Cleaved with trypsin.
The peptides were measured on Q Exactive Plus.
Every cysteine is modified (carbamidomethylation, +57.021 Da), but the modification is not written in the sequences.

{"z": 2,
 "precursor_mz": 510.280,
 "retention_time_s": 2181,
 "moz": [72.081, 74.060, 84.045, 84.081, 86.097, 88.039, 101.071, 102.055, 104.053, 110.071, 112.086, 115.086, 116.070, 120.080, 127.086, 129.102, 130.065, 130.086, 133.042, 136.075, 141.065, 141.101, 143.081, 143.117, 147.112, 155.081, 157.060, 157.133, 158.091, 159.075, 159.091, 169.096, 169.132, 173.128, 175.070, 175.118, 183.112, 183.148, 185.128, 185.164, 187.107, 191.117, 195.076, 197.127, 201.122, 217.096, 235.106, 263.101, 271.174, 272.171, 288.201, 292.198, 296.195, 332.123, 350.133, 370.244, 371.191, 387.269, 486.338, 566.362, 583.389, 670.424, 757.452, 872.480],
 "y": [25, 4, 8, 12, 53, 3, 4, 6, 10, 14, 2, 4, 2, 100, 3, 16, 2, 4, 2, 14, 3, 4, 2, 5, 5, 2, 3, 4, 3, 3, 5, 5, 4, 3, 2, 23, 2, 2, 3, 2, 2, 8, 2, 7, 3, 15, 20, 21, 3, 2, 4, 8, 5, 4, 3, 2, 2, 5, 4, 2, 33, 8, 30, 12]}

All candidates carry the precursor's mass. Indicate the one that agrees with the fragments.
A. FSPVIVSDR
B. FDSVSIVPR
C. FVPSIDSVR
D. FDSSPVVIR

Result: D, FDSSPVVIR. Number of matched b and y ions: 3 for A, 7 for B, 2 for C and 11 for D.

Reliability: 99%
Peak identities:
  72.081 imm V
  86.097 imm L/I
  88.039 imm D
  112.086 imm R-17
  120.080 imm F
  157.060 int. SS-18
  158.091 y_1-17
  169.132 int. PV-28
  175.070 int. SS
  175.118 y_1
  197.127 int. PV
  235.106 a_2
  263.101 b_2
  271.174 y_2-17
  288.201 y_2
  292.198 y_5^2
  296.195 int. PVV
  332.123 b_3-18
  350.133 b_3
  370.244 y_3-17
  371.191 int. SSPV
  387.269 y_3
  486.338 y_4
  566.362 y_5-17
  583.389 y_5
  670.424 y_6
  757.452 y_7
  872.480 y_8